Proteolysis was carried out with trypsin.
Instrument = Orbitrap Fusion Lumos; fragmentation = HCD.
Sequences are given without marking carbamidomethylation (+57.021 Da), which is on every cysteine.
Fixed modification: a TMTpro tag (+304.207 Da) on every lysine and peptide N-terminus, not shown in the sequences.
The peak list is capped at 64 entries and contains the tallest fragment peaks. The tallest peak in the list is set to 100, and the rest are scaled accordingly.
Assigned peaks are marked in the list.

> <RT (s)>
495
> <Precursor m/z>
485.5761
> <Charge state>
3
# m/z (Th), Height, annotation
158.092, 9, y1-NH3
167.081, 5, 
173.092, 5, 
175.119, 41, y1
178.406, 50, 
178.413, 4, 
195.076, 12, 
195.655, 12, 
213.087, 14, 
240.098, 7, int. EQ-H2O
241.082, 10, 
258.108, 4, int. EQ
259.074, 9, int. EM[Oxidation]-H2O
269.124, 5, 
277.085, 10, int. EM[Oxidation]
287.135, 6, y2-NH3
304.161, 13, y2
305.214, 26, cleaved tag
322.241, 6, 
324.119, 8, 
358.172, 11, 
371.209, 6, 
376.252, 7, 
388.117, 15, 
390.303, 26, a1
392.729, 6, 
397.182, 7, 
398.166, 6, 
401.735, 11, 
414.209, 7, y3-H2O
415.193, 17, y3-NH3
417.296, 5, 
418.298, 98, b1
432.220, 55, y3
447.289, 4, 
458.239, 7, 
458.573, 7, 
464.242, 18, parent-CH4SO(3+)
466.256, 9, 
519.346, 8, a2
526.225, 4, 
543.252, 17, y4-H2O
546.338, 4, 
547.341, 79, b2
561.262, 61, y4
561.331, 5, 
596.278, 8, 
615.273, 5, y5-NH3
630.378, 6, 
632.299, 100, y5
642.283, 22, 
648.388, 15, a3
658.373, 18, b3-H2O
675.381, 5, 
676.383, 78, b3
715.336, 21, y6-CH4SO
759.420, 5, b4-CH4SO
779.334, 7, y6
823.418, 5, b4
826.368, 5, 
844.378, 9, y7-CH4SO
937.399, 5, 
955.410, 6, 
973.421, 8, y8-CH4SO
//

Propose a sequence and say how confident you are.
IEEM[Oxidation]AEQER
ID confidence: 99%